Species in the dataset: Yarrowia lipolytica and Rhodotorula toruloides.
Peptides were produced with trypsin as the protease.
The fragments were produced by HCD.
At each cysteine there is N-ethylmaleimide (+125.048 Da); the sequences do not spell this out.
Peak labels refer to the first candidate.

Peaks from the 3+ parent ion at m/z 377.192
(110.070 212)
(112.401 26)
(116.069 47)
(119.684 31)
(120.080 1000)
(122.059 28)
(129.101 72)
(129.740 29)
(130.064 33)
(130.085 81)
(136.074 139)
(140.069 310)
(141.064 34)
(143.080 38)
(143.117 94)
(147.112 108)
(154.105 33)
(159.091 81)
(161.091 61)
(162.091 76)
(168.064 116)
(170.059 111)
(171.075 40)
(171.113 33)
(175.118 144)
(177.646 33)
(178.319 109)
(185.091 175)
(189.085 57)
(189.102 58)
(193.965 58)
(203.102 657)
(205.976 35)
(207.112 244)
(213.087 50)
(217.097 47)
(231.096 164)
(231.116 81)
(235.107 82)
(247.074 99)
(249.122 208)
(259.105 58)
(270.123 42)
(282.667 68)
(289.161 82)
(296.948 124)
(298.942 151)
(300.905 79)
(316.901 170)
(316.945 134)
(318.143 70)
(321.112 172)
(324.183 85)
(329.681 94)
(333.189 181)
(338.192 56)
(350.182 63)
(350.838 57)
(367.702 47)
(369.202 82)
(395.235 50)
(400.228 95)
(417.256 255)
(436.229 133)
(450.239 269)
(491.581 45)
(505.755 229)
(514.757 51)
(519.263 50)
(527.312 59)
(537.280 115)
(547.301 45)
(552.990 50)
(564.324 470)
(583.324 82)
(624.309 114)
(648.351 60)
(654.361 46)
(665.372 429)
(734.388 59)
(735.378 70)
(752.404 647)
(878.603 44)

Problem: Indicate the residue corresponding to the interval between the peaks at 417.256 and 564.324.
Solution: Gap 147.068: phenylalanine (F), residue mass 147.068.

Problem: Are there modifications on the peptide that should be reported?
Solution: No, none to report.

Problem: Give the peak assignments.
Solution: 147.11 -> y1+ +K; 417.26 -> y3+ +NR; 564.32 -> y4+ +F; 282.67 -> y4++; 665.37 -> y5+ +T; 333.19 -> y5++; 752.40 -> y6+ +S; 450.24 -> y7++ +F; 514.76 -> y8++ +E; 231.10 -> b2+ +TE; 129.10 -> y1-H2O+; 130.09 -> y1-NH3+; 400.23 -> y3-NH3+; 547.30 -> y4-NH3+; 648.35 -> y5-NH3+; 324.18 -> y5-H2O++; 734.39 -> y6-H2O+; 735.38 -> y6-NH3+; 367.70 -> y6-H2O++; 505.76 -> y8-H2O++; 213.09 -> b2-H2O+; 203.10 -> a2+; 161.09 -> int(ST-CO); 171.08 -> int(ST-H2O); 189.09 -> int(ST); 207.11 -> int(FS-CO); 217.10 -> int(FS-H2O); 235.11 -> int(FS); 249.12 -> int(TF); 519.26 -> int(TFNR); 120.08 -> F immonium

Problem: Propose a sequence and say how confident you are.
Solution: TEFSTFNRK
P(correct): 0.99

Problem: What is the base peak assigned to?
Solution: Assignment for m/z 120.080: F immonium, i.e. the immonium ion of phenylalanine.